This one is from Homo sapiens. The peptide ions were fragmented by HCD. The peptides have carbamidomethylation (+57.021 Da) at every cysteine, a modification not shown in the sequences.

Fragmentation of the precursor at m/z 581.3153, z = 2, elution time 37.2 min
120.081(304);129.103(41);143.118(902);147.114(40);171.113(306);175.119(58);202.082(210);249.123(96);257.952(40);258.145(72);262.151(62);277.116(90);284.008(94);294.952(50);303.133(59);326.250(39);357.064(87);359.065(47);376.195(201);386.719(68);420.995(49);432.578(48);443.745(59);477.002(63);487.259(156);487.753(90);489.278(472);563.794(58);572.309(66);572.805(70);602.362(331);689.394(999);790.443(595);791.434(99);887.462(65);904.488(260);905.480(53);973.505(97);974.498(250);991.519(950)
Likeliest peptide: GISNTSLLNSR, 99%
PTMs: none
Molecular formula: C47H84N16O18
Theoretical neutral mass: 1160.6149 Da
Error: +0.9 ppm
Bond coverage: 9 of 10
From protein: Mitochondrial fission regulator 2 (MTFR2, Q6P444)
Protein positions: 374-384
Species: Homo sapiens
Order not shown by the fragments: G1-I2
Matched peaks: [(143.118, "a2"), (171.113, "b2"), (175.119, "y1"), (202.082, "int(SN)"), (258.145, "b3"), (262.151, "y2"), (303.133, "int(SNT)"), (376.195, "y3"), (386.719, "y7-H2O²⁺"), (443.745, "y8-H2O²⁺"), (487.259, "y9-H2O²⁺"), (487.753, "y9-NH3²⁺"), (489.278, "y4"), (572.309, "precursor-H2O²⁺"), (572.805, "precursor-NH3²⁺"), (602.362, "y5"), (689.394, "y6"), (790.443, "y7"), (887.462, "y8-NH3"), (904.488, "y8"), (973.505, "y9-H2O"), (974.498, "y9-NH3"), (991.519, "y9")]